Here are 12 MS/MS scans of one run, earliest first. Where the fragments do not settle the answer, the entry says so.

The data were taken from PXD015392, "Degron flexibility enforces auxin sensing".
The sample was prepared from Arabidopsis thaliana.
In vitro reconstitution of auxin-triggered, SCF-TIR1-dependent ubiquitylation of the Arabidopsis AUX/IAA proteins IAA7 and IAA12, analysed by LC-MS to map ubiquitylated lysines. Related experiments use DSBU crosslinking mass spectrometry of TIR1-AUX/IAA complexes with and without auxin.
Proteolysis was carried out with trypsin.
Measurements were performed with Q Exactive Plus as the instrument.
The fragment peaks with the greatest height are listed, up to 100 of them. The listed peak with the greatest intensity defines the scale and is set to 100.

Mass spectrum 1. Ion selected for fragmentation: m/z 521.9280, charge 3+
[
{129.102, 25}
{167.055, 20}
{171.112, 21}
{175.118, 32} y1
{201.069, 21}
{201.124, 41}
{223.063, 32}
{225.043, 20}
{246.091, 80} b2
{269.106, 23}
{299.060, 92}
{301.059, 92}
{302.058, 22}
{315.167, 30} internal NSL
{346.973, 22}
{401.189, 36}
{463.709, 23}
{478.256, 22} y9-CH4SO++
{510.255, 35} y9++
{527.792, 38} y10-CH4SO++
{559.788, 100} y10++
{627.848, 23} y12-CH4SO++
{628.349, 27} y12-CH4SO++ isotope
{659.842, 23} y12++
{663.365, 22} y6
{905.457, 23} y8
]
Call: MNSLVNNQAM(ox)KAAR
Confidence: 90%
Runners-up: n/a
Chemical formula: C62H110N22O21S2
Intensity explained: 48%
Cleavages seen: 6 of 13
Order not shown by the fragments: M1-N2, S3-L4, N7-Q8, A9-A13

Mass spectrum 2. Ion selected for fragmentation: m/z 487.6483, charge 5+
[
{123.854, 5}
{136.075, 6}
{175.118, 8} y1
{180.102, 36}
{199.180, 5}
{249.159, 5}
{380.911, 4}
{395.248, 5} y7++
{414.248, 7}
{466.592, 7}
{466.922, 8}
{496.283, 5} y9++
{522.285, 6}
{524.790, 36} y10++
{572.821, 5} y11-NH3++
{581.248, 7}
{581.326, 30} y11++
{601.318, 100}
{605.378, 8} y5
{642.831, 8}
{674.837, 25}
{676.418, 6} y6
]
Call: ASEANDKNDNTIIGSDLASSKKR
Confidence: 90%
Runners-up: n/a
Chemical formula: C98H168N32O40
Intensity explained: 31%
Cleavages seen: 7 of 22
Order not shown by the fragments: A1-I12, S15-D16, S19-K22

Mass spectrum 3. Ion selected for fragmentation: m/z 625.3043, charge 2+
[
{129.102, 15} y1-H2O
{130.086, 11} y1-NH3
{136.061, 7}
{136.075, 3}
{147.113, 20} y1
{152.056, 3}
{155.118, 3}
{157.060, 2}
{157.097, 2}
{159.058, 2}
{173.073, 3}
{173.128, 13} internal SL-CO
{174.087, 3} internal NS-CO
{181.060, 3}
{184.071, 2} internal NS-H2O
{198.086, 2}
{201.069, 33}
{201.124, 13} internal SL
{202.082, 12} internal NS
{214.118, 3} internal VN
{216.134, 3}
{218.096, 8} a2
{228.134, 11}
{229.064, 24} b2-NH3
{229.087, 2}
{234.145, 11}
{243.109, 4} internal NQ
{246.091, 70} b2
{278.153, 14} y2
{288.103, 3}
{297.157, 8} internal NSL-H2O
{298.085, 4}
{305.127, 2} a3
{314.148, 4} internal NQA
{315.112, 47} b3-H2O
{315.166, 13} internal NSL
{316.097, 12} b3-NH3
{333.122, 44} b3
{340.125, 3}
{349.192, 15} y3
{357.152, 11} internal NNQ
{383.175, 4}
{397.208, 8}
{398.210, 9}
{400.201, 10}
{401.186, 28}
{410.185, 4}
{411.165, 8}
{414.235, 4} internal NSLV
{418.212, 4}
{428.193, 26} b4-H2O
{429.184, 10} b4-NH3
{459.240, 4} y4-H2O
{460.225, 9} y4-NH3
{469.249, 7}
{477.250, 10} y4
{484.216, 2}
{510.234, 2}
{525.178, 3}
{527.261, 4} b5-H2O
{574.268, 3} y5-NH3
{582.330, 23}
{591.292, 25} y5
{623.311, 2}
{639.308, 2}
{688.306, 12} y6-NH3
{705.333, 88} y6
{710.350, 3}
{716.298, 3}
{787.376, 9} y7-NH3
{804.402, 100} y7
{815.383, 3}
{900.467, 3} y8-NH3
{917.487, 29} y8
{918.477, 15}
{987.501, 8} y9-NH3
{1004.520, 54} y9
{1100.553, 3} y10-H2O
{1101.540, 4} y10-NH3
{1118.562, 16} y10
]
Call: MNSLVNNQAMK
Confidence: 99%
Runners-up: n/a
Chemical formula: C50H88N16O17S2
Intensity explained: 77%
Cleavages seen: 10 of 10
Order not shown by the fragments: none

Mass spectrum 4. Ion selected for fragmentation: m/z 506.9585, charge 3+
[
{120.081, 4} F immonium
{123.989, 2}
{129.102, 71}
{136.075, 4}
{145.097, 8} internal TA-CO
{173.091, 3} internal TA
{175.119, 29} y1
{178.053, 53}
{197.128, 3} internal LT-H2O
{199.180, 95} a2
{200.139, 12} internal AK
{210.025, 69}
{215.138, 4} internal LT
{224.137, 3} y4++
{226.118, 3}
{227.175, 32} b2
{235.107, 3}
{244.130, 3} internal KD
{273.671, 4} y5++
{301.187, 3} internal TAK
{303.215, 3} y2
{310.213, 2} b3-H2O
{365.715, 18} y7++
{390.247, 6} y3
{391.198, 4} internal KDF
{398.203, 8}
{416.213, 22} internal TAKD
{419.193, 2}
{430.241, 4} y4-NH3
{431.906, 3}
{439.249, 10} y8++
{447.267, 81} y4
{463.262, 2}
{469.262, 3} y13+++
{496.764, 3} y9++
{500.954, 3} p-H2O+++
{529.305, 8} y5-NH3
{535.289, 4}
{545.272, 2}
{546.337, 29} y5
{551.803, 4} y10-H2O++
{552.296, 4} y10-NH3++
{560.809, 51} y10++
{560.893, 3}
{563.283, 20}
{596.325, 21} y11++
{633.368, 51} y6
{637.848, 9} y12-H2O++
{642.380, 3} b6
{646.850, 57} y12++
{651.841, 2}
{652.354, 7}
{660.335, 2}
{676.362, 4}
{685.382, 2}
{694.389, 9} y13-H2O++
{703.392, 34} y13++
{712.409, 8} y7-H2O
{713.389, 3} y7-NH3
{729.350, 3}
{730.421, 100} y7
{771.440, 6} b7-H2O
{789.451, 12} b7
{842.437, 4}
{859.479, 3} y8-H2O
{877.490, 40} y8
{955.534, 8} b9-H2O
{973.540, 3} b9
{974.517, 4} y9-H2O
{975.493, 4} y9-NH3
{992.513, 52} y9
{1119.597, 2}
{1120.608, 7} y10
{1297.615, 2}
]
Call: ILTAKDFPSVGSKR
Confidence: 70%
Runners-up: LLTAKDFPSVGSKR, 25%
The I/L forms fit the peaks equally well.

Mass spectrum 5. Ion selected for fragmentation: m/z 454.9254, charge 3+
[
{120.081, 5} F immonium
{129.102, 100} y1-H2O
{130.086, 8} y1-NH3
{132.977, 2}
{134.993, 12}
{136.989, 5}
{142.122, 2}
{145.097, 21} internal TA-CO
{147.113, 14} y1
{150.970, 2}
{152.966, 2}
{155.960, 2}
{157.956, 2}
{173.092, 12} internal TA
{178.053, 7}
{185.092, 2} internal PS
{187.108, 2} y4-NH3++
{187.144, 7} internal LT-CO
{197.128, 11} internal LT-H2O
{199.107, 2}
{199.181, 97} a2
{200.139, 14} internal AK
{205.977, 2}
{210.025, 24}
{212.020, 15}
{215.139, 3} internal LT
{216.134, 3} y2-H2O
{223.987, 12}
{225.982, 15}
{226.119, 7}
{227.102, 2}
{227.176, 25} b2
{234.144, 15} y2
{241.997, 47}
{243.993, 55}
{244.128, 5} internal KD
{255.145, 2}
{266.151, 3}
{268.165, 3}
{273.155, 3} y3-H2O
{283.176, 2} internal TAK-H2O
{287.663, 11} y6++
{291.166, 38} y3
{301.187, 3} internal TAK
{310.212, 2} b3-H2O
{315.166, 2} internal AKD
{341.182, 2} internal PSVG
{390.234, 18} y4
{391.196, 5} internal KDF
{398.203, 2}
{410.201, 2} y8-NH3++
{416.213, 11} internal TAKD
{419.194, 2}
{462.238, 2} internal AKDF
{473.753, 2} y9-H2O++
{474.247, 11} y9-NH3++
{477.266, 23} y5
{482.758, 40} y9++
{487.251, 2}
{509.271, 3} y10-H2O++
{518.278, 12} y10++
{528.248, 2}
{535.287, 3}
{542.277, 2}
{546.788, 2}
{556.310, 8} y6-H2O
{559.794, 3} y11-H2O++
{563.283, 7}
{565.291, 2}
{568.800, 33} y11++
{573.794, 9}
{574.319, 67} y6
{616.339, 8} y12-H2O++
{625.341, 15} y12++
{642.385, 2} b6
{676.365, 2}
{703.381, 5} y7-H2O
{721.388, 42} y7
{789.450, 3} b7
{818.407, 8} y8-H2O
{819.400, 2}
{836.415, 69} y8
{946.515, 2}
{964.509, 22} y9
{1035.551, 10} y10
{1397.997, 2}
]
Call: ILTAKDFPSVGSK
Confidence: 70%
Runners-up: LLTAKDFPSVGSK, 25%
The I/L forms fit the peaks equally well.

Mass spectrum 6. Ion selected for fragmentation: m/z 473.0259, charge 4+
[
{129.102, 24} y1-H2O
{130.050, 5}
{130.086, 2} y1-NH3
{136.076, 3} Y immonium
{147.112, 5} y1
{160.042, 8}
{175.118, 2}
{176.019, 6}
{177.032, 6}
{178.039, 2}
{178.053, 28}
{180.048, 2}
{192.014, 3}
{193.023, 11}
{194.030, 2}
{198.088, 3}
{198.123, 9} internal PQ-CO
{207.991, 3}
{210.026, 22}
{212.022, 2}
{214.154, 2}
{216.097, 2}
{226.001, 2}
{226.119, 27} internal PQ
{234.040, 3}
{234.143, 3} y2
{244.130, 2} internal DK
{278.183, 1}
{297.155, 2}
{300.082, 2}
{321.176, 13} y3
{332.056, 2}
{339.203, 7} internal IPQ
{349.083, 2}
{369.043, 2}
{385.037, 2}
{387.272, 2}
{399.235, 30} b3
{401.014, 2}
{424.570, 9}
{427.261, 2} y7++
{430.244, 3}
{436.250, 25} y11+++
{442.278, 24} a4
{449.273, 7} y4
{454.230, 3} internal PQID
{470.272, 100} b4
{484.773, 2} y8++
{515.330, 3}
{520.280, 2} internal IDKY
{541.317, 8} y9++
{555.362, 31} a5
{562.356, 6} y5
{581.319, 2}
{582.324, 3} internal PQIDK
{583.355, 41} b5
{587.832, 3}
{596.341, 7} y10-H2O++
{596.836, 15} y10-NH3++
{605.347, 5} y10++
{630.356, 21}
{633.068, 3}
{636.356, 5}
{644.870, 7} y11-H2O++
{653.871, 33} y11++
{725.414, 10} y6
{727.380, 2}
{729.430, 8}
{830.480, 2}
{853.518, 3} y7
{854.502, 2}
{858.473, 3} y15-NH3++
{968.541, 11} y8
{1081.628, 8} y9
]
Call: RIEAIPQIDKYLKSSK
Confidence: 99%
Runners-up: n/a
Chemical formula: C85H145N23O25
Intensity explained: 72%
Cleavages seen: 13 of 15
Order not shown by the fragments: R1-E3

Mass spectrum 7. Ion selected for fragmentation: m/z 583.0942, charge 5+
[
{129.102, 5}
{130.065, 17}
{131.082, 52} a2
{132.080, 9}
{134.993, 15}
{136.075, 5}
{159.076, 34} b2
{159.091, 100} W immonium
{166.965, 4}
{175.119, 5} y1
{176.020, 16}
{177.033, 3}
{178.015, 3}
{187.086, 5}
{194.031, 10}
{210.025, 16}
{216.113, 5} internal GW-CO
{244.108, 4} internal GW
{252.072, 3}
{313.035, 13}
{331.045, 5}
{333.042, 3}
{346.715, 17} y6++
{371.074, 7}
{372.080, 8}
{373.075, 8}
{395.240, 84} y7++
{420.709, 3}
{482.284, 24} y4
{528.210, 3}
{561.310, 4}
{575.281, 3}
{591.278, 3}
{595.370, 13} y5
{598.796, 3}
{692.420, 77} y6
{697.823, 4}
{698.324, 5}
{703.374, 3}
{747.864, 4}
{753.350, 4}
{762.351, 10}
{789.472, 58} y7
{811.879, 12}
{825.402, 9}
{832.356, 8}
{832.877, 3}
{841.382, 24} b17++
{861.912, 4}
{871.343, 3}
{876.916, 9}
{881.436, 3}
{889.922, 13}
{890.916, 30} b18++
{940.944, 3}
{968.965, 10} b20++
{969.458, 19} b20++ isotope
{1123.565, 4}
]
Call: SAESSSHQGASPPRSSQVVGWPPIGLHR
Confidence: 90%
Runners-up: n/a
Chemical formula: C125H195N41O40
Intensity explained: 67%
Cleavages seen: 9 of 27
Order not shown by the fragments: S1-A2, E3-Q17, V19-G20, G25-H27

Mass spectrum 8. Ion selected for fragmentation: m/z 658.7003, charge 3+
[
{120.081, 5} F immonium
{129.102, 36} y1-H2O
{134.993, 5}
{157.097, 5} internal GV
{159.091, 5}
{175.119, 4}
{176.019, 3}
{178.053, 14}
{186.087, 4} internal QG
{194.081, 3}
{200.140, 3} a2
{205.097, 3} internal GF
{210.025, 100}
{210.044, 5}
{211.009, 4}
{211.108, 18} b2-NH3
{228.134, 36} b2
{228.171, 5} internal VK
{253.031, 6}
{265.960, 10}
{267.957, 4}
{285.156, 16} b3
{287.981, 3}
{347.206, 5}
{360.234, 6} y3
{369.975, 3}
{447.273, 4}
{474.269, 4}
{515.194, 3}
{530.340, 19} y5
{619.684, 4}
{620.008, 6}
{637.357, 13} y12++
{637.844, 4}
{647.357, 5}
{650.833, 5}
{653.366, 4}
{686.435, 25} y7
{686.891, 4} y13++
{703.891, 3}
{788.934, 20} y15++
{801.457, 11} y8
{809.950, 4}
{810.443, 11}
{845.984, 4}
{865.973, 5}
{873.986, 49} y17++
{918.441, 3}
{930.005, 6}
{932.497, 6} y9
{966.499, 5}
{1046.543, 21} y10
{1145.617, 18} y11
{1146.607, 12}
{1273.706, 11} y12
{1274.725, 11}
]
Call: VQGLGFVKVNMDGVGIGRK
Confidence: 99%
Runners-up: n/a
Chemical formula: C87H148N26O24S
Intensity explained: 55%
Cleavages seen: 12 of 18
Order not shown by the fragments: V1-Q2, G5-F6, G13-V14, G15-I16, G17-K19

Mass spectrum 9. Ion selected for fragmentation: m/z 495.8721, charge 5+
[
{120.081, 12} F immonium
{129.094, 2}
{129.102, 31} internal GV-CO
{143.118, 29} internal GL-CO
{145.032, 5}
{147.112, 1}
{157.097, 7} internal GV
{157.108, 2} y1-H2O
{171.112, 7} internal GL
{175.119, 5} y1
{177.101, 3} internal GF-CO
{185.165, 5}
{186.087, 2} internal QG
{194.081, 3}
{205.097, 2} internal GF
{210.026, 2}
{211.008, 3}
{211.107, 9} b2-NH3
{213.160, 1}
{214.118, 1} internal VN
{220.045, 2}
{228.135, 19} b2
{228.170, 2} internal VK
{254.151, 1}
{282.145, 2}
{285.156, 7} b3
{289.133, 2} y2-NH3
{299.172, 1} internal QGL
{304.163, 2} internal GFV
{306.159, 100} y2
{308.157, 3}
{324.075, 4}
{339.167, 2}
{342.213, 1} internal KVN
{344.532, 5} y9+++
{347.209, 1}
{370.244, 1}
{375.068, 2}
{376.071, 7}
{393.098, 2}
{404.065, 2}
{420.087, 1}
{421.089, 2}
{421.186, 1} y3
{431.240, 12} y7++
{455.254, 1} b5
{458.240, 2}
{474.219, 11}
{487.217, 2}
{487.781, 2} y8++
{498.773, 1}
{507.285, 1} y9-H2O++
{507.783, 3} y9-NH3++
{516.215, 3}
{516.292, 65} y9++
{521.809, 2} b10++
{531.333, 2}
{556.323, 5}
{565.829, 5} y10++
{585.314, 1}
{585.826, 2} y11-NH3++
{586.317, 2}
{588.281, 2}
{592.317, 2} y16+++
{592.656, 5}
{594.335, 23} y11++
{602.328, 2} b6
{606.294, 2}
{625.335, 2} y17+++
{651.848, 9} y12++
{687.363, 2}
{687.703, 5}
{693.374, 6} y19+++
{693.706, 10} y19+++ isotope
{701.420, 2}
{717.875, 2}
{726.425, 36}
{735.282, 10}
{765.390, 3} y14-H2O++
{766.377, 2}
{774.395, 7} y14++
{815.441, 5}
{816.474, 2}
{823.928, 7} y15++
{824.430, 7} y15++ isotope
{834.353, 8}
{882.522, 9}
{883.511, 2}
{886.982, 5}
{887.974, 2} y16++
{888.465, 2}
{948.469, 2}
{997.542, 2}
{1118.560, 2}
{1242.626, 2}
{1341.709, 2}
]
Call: VQGLGFVKVNMDGVGIGRKVDMR
Confidence: 99%
Runners-up: n/a
Chemical formula: C107H183N33O30S2
Intensity explained: 68%
Cleavages seen: 18 of 22
Order not shown by the fragments: V1-Q2, G17-V20

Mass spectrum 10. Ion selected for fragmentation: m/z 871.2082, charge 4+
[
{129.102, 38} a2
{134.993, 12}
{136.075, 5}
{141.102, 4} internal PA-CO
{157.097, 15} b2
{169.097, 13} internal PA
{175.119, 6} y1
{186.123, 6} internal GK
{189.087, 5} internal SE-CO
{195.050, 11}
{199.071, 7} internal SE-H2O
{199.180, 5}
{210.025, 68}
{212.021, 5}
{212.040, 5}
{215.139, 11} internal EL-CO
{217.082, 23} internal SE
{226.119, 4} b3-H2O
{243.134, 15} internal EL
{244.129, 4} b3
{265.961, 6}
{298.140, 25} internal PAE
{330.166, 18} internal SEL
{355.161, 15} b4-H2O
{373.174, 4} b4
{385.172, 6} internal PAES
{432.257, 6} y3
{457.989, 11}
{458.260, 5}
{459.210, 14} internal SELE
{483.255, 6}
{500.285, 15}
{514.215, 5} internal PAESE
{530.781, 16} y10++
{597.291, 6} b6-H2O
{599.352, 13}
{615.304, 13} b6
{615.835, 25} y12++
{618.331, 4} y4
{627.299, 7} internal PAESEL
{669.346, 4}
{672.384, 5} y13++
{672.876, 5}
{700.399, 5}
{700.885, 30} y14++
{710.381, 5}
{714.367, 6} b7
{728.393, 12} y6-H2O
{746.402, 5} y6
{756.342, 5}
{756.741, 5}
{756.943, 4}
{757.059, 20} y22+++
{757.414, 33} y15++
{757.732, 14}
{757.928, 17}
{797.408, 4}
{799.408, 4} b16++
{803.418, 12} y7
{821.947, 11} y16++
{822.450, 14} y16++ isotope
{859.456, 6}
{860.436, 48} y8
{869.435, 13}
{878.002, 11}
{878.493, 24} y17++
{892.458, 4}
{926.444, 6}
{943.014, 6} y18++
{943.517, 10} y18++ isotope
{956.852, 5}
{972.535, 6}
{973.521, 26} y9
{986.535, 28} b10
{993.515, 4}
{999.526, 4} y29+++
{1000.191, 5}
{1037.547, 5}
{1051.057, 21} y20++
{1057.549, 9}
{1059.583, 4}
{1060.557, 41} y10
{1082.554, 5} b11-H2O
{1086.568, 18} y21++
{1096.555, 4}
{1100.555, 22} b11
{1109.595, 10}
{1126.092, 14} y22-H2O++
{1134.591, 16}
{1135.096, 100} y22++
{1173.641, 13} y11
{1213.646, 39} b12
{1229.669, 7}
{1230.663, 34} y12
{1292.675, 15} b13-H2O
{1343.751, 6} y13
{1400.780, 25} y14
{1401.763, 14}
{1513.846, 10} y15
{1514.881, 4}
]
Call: GVSELEVGKSNLPAESELELGLGLSLGGGAWKER
Confidence: 99%
Runners-up: n/a
Chemical formula: C152H249N41O52
Intensity explained: 72%
Cleavages seen: 27 of 33
Order not shown by the fragments: G1-V2, G8-S10, E15-S16, G29-A30, K32-E33

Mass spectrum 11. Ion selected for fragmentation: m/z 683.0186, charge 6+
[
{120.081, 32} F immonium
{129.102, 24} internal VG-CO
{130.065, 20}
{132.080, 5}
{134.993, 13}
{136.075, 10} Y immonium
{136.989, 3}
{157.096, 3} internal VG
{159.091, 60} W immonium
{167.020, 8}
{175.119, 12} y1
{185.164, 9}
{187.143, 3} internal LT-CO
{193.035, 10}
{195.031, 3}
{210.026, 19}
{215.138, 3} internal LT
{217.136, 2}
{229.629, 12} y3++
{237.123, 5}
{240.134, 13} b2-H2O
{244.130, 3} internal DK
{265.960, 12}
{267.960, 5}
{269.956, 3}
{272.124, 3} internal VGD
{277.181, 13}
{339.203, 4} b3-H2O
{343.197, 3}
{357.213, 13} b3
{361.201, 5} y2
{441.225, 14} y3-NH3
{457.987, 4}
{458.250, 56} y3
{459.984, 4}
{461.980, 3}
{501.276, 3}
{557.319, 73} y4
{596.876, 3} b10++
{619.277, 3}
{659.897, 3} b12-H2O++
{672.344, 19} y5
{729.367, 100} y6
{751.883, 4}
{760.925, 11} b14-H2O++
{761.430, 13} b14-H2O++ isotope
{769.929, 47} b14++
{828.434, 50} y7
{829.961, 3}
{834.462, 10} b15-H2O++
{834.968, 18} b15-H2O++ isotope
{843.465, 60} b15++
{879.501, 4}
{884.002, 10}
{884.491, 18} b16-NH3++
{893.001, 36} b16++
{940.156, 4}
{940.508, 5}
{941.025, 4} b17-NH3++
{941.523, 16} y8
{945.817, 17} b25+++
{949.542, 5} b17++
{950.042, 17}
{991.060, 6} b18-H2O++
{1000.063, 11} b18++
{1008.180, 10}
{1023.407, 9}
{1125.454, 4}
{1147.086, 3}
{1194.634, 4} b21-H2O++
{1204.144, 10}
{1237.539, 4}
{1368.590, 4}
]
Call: EKVKPLRLLDGSSDFVLTYEDKEGDWMLVGDVPWR
Confidence: 90%
Runners-up: n/a
Chemical formula: C186H286N46O56S
Intensity explained: 77%
Cleavages seen: 16 of 34
Order not shown by the fragments: E1-V3, K4-D10, G11-D14, Y19-D25, W26-M27

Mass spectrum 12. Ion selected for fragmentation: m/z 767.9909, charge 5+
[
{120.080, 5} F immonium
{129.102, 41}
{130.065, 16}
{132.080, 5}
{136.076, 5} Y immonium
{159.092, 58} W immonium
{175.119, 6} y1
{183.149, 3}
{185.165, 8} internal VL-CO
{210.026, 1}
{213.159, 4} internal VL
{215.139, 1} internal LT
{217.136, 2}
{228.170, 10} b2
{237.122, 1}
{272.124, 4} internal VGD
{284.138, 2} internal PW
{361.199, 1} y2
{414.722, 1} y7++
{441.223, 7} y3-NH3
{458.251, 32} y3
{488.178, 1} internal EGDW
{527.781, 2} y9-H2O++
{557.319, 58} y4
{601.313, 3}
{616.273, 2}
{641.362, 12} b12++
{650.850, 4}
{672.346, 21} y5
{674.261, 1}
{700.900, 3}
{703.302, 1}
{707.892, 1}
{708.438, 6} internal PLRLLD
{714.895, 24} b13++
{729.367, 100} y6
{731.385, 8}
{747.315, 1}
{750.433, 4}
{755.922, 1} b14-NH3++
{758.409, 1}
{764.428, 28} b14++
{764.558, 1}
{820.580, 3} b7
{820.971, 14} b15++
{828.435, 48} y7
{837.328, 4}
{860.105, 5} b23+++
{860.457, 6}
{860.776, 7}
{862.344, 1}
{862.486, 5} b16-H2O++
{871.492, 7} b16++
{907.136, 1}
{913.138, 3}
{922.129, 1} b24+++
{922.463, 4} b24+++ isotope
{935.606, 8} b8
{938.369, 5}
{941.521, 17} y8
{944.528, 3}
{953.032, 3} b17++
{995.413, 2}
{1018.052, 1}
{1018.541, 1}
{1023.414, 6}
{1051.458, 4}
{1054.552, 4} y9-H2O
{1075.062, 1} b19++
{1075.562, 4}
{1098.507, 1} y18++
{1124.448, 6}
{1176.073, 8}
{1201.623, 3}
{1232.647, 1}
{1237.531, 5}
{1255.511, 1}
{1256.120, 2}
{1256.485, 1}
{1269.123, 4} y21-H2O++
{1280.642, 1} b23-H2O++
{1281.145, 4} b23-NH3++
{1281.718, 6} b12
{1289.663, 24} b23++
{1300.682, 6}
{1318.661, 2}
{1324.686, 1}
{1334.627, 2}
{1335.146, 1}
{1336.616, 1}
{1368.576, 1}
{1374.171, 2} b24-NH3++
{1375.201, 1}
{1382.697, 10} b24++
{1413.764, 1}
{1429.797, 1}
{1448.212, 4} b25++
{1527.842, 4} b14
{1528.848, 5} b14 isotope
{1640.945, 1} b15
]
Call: VKPLRLLDGSSDFVLTYEDKEGDWMLVGDVPWR
Confidence: 99%
Runners-up: n/a
Chemical formula: C175H267N43O52S
Intensity explained: 75%
Cleavages seen: 20 of 32
Order not shown by the fragments: V1-K2, P3-L7, G9-D12, E18-D19, K20-D23